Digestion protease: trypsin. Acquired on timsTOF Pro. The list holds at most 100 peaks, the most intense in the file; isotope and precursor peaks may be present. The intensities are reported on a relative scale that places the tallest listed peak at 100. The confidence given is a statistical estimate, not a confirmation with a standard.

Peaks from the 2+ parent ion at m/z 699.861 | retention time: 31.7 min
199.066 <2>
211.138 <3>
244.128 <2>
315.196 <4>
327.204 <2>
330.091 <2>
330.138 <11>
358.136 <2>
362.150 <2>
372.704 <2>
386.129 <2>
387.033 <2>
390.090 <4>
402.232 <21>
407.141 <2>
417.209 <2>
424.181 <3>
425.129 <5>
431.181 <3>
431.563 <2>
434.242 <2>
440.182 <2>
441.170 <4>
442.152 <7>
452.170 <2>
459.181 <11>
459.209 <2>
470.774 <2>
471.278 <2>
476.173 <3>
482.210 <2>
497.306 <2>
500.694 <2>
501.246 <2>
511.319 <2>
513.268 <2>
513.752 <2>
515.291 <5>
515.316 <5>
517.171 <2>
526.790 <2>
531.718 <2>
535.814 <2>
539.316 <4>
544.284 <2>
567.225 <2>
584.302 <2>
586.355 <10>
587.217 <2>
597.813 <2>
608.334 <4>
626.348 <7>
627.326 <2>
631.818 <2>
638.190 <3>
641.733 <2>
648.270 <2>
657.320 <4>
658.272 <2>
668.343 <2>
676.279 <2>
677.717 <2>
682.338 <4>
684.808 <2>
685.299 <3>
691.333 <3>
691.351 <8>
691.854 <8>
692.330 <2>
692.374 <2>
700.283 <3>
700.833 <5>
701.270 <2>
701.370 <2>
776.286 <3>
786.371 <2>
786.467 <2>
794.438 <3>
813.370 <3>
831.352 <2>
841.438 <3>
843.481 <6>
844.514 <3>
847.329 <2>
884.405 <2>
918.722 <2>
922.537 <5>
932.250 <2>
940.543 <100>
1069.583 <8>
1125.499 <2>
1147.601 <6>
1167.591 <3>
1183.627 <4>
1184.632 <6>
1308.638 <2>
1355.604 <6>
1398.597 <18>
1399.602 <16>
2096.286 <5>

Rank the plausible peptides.
TNNEPGSIAISPAK
Confidence: firm, 99%

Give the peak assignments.
402.232	y4
515.316	y5
586.355	y6
786.467	y8
843.481	y9
940.543	y10
470.774	y10 2+
1069.583	y11
1183.627	y12
330.138	b3
459.181	b4
813.370	b8
884.405	b9
497.306	y5-H2O
922.537	y10-H2O
441.170	b4-H2O
442.152	b4-NH3
691.351	parent-NH3 2+
358.136	internal-NNE
539.316	internal-PGSIAI
471.278	y10 2+ 13C
691.854	parent-NH3 2+ 13C
1184.632	y12 13C

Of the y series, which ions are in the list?
y4, y5, y6, y8, y9, y10, y11 and y12.